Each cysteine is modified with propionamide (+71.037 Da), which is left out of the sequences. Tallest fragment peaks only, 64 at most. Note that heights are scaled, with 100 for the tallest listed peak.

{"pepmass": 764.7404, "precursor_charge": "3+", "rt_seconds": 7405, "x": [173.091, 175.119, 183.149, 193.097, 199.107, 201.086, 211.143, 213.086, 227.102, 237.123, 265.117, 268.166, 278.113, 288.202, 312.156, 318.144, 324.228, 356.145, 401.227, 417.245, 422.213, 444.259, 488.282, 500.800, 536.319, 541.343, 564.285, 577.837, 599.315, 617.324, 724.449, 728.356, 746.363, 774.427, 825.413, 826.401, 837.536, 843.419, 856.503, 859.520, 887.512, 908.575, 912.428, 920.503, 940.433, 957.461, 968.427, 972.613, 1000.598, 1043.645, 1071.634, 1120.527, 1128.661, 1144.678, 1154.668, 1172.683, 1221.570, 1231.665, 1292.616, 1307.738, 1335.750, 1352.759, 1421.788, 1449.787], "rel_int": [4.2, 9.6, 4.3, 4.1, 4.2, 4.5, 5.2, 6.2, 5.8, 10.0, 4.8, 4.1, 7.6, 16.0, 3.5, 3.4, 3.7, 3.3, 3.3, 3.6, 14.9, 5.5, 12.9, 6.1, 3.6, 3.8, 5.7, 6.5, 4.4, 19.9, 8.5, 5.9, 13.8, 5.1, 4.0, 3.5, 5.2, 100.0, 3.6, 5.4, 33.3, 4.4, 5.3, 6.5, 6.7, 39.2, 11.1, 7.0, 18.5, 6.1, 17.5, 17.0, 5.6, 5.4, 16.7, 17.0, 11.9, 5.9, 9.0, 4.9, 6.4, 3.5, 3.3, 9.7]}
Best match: YPFRPLLIATYNPEEAELR - 99%
Formula: C107H162N26O30
Monoisotopic mass: 2291.1950 Da
Intensity explained: 85%
Backbone bonds with an ion: 13 of 18
Peak identities:
int. AT: 173.091
y1: 175.119
int. PL-CO: 183.149
int. PE-CO: 199.107
int. EA: 201.086
int. PL: 211.143
int. PE: 227.102
int. TY-CO: 237.123
int. TY: 265.117
int. YN: 278.113
y2: 288.202
int. PLL: 324.228
int. PEE: 356.145
int. PFR: 401.227
y3: 417.245
y7^2+: 422.213
b7^2+: 444.259
y4: 488.282
b8^2+: 500.800
b9^2+: 536.319
b10-H2O^2+: 577.837
y5-H2O: 599.315
y5: 617.324
int. PFRPLL: 724.449
y6-H2O: 728.356
y6: 746.363
b6: 774.427
y7-H2O: 825.413
y7-NH3: 826.401
y7: 843.419
a7: 859.520
b7: 887.512
y8-NH3: 940.433
y8: 957.461
b8: 1000.598
a9: 1043.645
b9: 1071.634
y9: 1120.527
a10: 1144.678
b10-H2O: 1154.668
b10: 1172.683
y10: 1221.570
y11: 1292.616
b11: 1335.750
a12: 1421.788
b12: 1449.787

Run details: The sample: method: Q Exactive HF. Cleavage enzyme: trypsin. Fragmentation: HCD.